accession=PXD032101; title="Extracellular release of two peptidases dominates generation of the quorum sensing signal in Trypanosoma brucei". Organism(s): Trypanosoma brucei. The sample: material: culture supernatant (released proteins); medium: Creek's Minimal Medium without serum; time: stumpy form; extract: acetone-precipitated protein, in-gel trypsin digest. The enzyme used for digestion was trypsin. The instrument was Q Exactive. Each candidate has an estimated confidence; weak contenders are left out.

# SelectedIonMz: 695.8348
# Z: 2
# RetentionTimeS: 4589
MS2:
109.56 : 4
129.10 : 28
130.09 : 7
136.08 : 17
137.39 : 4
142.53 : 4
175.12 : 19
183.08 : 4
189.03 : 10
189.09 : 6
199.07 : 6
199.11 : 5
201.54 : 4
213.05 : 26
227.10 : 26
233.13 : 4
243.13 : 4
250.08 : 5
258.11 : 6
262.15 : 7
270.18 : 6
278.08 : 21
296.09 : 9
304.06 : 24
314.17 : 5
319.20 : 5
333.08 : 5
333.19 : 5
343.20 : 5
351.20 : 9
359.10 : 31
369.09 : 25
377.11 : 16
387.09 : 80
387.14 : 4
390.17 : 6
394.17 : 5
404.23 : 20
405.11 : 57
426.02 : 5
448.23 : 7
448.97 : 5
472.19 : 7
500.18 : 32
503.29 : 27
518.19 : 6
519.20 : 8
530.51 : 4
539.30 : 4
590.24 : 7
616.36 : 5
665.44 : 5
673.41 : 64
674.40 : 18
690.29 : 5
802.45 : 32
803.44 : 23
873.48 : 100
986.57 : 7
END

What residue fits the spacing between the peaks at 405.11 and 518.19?
The spacing comes out at 113.08. That corresponds to leucine or isoleucine (L/I), residue mass 113.08.

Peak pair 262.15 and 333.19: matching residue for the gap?
Difference 71.04, in line with alanine (A) (residue mass 71.04).

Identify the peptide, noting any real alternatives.
[Formyl]-C[Carbamidomethyl]DTIAEGIVAASR [90%]

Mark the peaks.
y1+: 175.12
y2+: 262.15
y3+: 333.19
y4+: 404.23
y5+: 503.29
y7+: 673.41
y8+: 802.45
y9+: 873.48
y10+: 986.57
b1+: 189.03
b2+: 304.06
b3+: 405.11
b4+: 518.19
b4-H2O+: 500.18
a3+: 377.11
internal AEG: 258.11
internal GIV: 270.18
internal IAE: 314.17

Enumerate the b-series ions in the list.
b1, b2, b3 and b4.